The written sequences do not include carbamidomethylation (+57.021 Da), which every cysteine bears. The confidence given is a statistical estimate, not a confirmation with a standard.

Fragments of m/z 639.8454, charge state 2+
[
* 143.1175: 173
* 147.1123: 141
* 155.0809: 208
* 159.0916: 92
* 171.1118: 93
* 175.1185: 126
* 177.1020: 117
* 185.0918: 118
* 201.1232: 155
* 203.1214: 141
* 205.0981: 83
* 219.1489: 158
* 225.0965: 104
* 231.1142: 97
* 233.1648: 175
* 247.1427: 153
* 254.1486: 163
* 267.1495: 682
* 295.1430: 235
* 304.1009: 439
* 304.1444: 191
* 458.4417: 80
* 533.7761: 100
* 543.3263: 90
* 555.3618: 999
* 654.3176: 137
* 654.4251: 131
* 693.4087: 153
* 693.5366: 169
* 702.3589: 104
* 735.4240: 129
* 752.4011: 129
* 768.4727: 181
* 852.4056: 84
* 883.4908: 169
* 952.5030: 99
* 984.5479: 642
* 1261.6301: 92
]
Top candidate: FFTDNVPALVR 99%
Modified residues: none | Monoisotopic mass: 1277.6768 Da | Matched intensity: 43% | Backbone bonds with an ion: 6 of 10 | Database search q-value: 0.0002 | Measured neutral mass: 1277.676 Da
Peak annotations:
[
* 143.1175: 173 = unknown
* 147.1123: 141 = unknown
* 155.0809: 208 = unknown
* 159.0916: 92 = unknown
* 171.1118: 93 = unknown
* 175.1185: 126 = y1
* 177.1020: 117 = unknown
* 185.0918: 118 = unknown
* 201.1232: 155 = unknown
* 203.1214: 141 = unknown
* 205.0981: 83 = unknown
* 219.1489: 158 = unknown
* 225.0965: 104 = unknown
* 231.1142: 97 = unknown
* 233.1648: 175 = unknown
* 247.1427: 153 = unknown
* 254.1486: 163 = unknown
* 267.1495: 682 = a2
* 295.1430: 235 = b2
* 304.1009: 439 = unknown
* 304.1444: 191 = unknown
* 458.4417: 80 = unknown
* 533.7761: 100 = unknown
* 543.3263: 90 = unknown
* 555.3618: 999 = y5
* 654.3176: 137 = unknown
* 654.4251: 131 = y6
* 693.4087: 153 = unknown
* 693.5366: 169 = unknown
* 702.3589: 104 = unknown
* 735.4240: 129 = unknown
* 752.4011: 129 = unknown
* 768.4727: 181 = y7
* 852.4056: 84 = unknown
* 883.4908: 169 = y8
* 952.5030: 99 = unknown
* 984.5479: 642 = y9
* 1261.6301: 92 = unknown
]

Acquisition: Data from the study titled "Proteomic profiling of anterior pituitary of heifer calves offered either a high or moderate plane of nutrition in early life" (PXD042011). Species of origin: Bos taurus. The sample: material: anterior pituitary; time: 21 weeks of age. Peptides were generated by digestion with trypsin. The instrument was Q Exactive HF, and the fragmentation method was HCD.